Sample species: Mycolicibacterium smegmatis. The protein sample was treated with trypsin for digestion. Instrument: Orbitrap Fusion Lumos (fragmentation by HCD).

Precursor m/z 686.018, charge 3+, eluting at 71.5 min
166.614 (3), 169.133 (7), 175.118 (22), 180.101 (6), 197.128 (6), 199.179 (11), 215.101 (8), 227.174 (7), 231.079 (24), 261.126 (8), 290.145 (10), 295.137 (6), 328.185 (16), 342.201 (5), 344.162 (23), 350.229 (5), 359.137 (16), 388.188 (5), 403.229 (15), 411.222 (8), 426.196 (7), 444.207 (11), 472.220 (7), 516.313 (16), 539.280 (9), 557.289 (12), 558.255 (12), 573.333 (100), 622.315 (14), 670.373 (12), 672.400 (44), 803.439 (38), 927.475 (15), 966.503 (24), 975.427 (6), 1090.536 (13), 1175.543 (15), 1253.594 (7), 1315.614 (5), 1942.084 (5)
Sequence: LIDSGAIAADYYMVGILDR - almost certain, 99%
Modifications: none | Elemental formula: C92H146N22O29S | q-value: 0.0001 | Organism: Mycolicibacterium smegmatis | Neutral mass: 2055.032 Da
Peak labels: y(1) at 175.118, y(2) at 290.145, y(3) at 403.229, y(4) at 516.313, y(5) at 573.333, y(6) at 672.400, y(7) at 803.439, y(8) at 966.503, b(2) at 227.174, b(3) at 342.201, b(6) at 557.289, b(7) at 670.373, b(10) at 927.475, b(11) at 1090.536, b(12) at 1253.594, b(4)-H2O at 411.222, b(6)-H2O at 539.280, a(2) at 199.179